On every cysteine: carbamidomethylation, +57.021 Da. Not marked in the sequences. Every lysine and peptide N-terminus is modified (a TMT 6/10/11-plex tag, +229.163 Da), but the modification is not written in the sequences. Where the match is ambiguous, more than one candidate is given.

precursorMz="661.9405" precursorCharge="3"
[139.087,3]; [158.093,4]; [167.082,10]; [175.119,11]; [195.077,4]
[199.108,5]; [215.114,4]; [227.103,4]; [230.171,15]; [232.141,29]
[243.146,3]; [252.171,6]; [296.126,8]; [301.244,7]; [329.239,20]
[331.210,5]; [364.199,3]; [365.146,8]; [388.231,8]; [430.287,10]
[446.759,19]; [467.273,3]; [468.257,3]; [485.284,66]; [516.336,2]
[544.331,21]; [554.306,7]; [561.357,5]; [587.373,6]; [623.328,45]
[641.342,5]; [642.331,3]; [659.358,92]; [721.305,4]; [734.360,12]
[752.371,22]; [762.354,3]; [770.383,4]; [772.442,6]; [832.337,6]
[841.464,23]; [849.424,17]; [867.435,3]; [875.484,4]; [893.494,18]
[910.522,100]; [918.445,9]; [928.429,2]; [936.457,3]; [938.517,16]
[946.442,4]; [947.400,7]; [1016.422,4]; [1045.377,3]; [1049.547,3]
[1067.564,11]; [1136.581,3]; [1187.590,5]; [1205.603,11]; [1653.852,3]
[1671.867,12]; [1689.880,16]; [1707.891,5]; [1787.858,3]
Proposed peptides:
- VTNDIS[+79.9663]PES[+79.9663]S[+79.9663]PGVGR, probability 99%
Formula: C70[13C]4H126N20[15N]O36P3
Theoretical neutral mass: 1982.7992 Da
Explained intensity: 50%
Backbone bonds with an ion: 11 of 14
Protein: Pericentriolar material 1 protein (PCM1, Q15154)
Labelled peaks: 175.119 [y1 +R]; 232.141 [y2 +G]; 331.210 [y3 +V]; 388.231 [y4 +G]; 485.284 [y5 +P]; 243.146 [y5²⁺]; 1045.377 [y9]; 329.239 [b1 +V]; 430.287 [b2 +T]; 544.331 [b3 +N]; 659.358 [b4 +D]; 772.442 [b5 +I]; 158.093 [y1-NH3]; 215.114 [y2-NH3]; 468.257 [y5-NH3]; 554.306 [y6-H3PO4]; 721.305 [y7-H3PO4]; 947.400 [y9-H3PO4]; 641.342 [b4-H2O]; 642.331 [b4-NH3]; 841.464 [b6-H3PO4]; 938.517 [b7-H3PO4]; 1067.564 [b8-H3PO4]; 301.244 [a1]; 516.336 [a3]; 199.108 [int(PE-CO)]; 227.103 [int(PE)]; 230.171 [cleaved tag]

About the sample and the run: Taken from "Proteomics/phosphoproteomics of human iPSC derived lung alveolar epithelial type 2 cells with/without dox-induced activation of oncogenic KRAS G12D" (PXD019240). The sample material stems from Homo sapiens. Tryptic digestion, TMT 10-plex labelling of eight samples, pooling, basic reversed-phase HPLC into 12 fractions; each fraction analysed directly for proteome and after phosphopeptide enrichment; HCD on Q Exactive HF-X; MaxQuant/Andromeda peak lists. Sample details: strain: iPSC line with NKX2-1 GFP and SFTPC tdTomato reporters; material: iPSC-derived alveolar epithelial type 2 cells; genotype: doxycycline-inducible KRAS G12D in AAVS1; extract: phosphopeptide enrichment; tmt mix: doxycycline vs vehicle. Protease: trypsin. Mass spectrometer: Q Exactive HF-X. Note that fragments of known charge are reported as if singly charged.